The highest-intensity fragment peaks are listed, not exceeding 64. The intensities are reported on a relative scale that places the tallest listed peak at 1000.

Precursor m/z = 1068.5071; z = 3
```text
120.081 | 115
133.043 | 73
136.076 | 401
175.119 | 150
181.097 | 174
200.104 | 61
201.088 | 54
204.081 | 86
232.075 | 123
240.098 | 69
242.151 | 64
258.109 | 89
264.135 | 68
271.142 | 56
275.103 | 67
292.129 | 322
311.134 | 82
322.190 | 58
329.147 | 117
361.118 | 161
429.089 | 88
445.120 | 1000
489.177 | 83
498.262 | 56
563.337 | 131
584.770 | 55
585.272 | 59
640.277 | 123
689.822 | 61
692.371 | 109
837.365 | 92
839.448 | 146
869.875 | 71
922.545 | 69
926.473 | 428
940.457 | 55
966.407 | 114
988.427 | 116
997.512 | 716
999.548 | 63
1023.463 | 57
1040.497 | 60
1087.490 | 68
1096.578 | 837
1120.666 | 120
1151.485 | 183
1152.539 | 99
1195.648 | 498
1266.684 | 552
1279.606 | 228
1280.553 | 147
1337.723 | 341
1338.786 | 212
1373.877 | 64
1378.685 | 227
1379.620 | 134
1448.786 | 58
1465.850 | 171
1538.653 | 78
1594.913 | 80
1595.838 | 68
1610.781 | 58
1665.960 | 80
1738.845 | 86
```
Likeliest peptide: YQFNFHEGQQVC(cam)AEQAAVVASFEQLFR
Confidence: firm
Chemical formula: C144H207N39O43S; Calculated mass: 3202.4931 Da; Precursor mass error: +2.0 ppm; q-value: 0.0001; From protein: Hyaluronan and proteoglycan link protein 3 (HAPLN3, Q96S86); Location: 177-203; Organism: Homo sapiens; Order not shown by the fragments: Y1-Q2, F3-H6, G8-Q9, A13-E14, Q24-L25
Fragment assignments: 175.119 y1+, 322.190 y2+, 563.337 y4+, 692.371 y5+, 839.448 y6+, 926.473 y7+, 997.512 y8+, 1096.578 y9+, 1195.648 y10+, 1266.684 y11+, 1337.723 y12+, 292.129 b2+, 837.365 b6+, 966.407 b7+, 1151.485 b9+, 640.277 b10++, 689.822 b11++, 1538.653 b12+, 869.875 b14++, 275.103 b2-NH3+, 264.135 a2+, 200.104 int QA, 201.088 int AE, 204.081 int C(cam)A-CO, 232.075 int C(cam)A, 240.098 int EQ-H2O, 242.151 int QL, 258.109 int EQ, 271.142 int QAA, 311.134 int AEQ-H2O, 329.147 int AEQ, 361.118 int C(cam)AE, 489.177 int C(cam)AEQ, 120.081 F immonium, 133.043 C(cam) immonium, 136.076 Y immonium

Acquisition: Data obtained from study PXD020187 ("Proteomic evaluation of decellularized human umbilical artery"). Sample: Homo sapiens. Sample conditions: material: umbilical artery; treatment: native (not decellularized). Enzyme: trypsin. Instrument and fragmentation method: LTQ, HCD.